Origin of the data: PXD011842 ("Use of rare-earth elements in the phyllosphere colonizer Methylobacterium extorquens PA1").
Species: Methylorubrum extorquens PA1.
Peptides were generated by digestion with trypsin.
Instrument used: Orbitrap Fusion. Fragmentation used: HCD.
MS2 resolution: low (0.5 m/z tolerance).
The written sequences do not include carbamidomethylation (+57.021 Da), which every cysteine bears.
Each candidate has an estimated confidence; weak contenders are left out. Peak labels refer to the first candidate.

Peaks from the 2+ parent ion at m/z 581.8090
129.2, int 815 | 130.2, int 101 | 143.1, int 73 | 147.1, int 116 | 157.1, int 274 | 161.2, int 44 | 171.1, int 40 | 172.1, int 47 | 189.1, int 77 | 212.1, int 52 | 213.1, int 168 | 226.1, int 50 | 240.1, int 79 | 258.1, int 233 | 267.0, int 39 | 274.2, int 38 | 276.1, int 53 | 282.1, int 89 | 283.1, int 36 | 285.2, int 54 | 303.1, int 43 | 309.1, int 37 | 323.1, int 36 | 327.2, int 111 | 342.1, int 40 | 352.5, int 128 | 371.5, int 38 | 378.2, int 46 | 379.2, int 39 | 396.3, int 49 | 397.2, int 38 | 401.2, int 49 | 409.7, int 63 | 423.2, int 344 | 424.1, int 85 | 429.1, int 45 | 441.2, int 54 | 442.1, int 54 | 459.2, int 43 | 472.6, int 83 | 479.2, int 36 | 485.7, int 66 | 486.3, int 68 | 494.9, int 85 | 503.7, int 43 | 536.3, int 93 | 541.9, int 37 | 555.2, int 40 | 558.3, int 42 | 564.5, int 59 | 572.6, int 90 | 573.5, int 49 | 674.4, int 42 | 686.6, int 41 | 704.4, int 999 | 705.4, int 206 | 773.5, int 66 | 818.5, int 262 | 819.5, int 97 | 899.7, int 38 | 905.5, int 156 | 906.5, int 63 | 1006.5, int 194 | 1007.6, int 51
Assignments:
y6: 704.4
a2: 129.2
y3: 423.2
b2: 157.1
y7: 818.5
b3: 258.1
y6 13C: 705.4
y9: 1006.5
y8: 905.5
y1: 147.1
b4-H2O: 327.2
y7 13C: 819.5
y4: 536.3
parent-H2O^2: 572.6
y3 13C: 424.1
y9-H2O^2: 494.9
b3-H2O: 240.1
y8 13C: 906.5
y7^2: 409.7
b5-H2O: 441.2
y2: 276.1
y9 13C: 1007.6
b5: 459.2
Proposed peptide: GVTSNPAIFEK
Confidence: almost certain, 99%
Also possible: none found
Elemental formula: C52H83N13O17 | Calculated monoisotopic mass: 1161.6030 Da | Intensity explained: 67% | Protein: Transaldolase (tal, A0AAX3WE21) | Organism: Methylorubrum extorquens | Precursor neutral mass: 1161.603 Da